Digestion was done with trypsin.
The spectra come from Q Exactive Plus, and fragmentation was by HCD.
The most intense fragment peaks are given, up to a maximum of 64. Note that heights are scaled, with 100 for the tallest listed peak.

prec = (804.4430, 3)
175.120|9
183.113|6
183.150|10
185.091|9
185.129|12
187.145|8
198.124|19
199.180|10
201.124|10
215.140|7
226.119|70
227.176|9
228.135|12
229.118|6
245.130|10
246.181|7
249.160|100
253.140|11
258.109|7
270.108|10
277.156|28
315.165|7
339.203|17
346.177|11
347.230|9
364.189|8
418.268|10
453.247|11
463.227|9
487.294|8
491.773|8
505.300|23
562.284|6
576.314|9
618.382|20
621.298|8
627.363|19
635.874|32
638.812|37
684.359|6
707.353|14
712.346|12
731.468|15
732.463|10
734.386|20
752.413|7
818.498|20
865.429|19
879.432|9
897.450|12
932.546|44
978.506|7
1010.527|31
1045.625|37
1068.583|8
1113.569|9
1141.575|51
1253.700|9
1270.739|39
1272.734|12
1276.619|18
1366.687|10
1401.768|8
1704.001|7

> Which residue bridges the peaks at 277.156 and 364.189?
Measured gap 87.033 versus residue mass 87.032: a match to serine (S).

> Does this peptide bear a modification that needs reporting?
No, none to report.

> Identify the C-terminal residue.
Lysine, i.e. K.

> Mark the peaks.
y_2 246.18
y_3 347.23
y_4 418.27
y_5 505.30
y_6 618.38
y_7 731.47
y_8 818.50
y_9 932.55
y_10 1045.63
y_12 1270.74
y_12++ 635.87
y_13 1401.77
b_2 277.16
b_3 364.19
b_8 897.45
b_9 1010.53
b_10 1141.58
b_12 1366.69
y_4-NH3++ 201.12
y_5-H2O 487.29
y_12-NH3++ 627.36
b_3-H2O 346.18
b_8-H2O 879.43
b_10-H2O++ 562.28
a_2 249.16
internal PQ-CO 198.12
internal LL-CO 199.18
internal PQ 226.12
internal LL 227.18
internal LN 228.14
internal LM 245.13
internal LNS 315.17
internal PQL 339.20
internal PQLN 453.25
internal PDHLL 576.31
internal PDHLLM 707.35

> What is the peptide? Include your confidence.
YLSAPDHLLMPQLNSLLSATVK
Estimated probability: 99%

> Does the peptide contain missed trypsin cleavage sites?
No site was missed.

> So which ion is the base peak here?
The signal at m/z 249.160 corresponds to a_2, namely the first 2 residues (YL), charge 1+, minus CO.

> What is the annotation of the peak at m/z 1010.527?
Assignment for m/z 1010.527: b_9, i.e. the first 9 residues (YLSAPDHLL), charge 1+.

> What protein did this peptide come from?
Conserved oligomeric Golgi complex subunit 6 (Cog6, Q8R3I3), residues 588 to 609.